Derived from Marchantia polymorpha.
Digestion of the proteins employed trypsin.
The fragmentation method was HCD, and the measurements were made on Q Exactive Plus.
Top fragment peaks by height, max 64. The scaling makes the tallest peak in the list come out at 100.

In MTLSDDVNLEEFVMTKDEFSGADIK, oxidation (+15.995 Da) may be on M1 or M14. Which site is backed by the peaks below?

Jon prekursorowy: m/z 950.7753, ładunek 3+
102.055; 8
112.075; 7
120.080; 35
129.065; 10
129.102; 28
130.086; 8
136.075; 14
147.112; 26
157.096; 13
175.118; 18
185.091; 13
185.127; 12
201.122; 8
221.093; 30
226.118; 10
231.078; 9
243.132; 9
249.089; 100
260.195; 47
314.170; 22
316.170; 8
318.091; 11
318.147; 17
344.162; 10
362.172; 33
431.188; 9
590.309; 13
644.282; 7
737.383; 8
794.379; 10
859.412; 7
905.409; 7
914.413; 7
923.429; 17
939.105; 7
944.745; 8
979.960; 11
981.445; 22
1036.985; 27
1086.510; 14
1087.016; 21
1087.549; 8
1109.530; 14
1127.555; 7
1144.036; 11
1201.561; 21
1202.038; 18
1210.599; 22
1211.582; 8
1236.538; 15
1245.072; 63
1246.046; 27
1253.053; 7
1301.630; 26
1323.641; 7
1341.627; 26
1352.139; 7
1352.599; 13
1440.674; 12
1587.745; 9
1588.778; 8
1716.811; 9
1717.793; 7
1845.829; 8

Ion(s) b2 at 249.089, b3 at 362.172 and y22^2 at 1245.072: match for M1, no match for M14. The peptide is M(ox)TLSDDVNLEEFVMTKDEFSGADIK, with the modification on M1.

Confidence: 99%
Assigned peaks: immonium E (102.055) | immonium F (120.080) | int(GA) (129.065) | y1-H2O (129.102) | y1-NH3 (130.086) | y1 (147.112) | b2-CH4SO (185.091) | int(LS) (201.122) | a2 (221.093) | b2-H2O (231.078) | int(LE) (243.132) | b2 (249.089) | y2 (260.195) | int(SDD) (318.091) | b3-H2O (344.162) | b3 (362.172) | b4-H2O (431.188) | y6 (590.309) | y7 (737.383) | y14^2 (794.379) | y16-H2O^2 (914.413) | y16^2 (923.429) | prec-H2O^3 (944.745) | y17^2 (979.960) | y9 (981.445) | y18^2 (1036.985) | y19^2 (1086.510) | y19^2 isotope (1087.016) | y10 (1109.530) | y20^2 (1144.036) | y21^2 (1201.561) | y11 (1210.599) | y22-NH3^2 (1236.538) | y22^2 (1245.072) | y23^2 (1301.630) | y12-H2O (1323.641) | y12 (1341.627) | y24^2 (1352.139) | b24^2 (1352.599) | y13 (1440.674) | y14 (1587.745) | y15 (1716.811) | y16 (1845.829)